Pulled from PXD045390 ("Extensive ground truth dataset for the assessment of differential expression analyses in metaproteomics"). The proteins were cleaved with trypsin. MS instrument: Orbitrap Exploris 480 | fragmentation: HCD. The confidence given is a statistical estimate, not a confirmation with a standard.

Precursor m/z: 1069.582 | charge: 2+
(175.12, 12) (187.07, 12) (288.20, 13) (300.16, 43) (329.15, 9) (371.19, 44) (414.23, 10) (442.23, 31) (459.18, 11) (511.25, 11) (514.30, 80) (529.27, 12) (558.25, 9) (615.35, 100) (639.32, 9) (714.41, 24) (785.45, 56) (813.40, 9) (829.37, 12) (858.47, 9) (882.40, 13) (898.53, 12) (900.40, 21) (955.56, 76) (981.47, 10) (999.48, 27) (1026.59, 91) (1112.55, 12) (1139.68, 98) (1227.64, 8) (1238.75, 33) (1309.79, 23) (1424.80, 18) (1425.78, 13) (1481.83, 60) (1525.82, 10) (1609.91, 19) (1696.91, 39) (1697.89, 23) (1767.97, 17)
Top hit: DALAASQGDAVIAGLAVTPELR, 0.99
Modifications: none; Chemical formula: C92H156N26O32; Theoretical neutral mass: 2137.1379 Da; Share of listed intensity explained: 89%; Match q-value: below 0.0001; Residues the ladder does not order: D1-A2, P19-E20
Peak annotations: {"175.12": "y1", "187.07": "b2", "288.20": "y2", "300.16": "b3", "371.19": "b4", "414.23": "a5", "442.23": "b5", "511.25": "b6-H2O", "514.30": "y4", "529.27": "b6", "615.35": "y5", "639.32": "b7-H2O", "714.41": "y6", "785.45": "y7", "829.37": "b9", "882.40": "b10-H2O", "898.53": "y8", "900.40": "b10", "955.56": "y9", "981.47": "b11-H2O", "999.48": "b11", "1026.59": "y10", "1112.55": "b12", "1139.68": "y11", "1238.75": "y12", "1309.79": "y13", "1424.80": "y14", "1481.83": "y15", "1696.91": "y17", "1767.97": "y18"}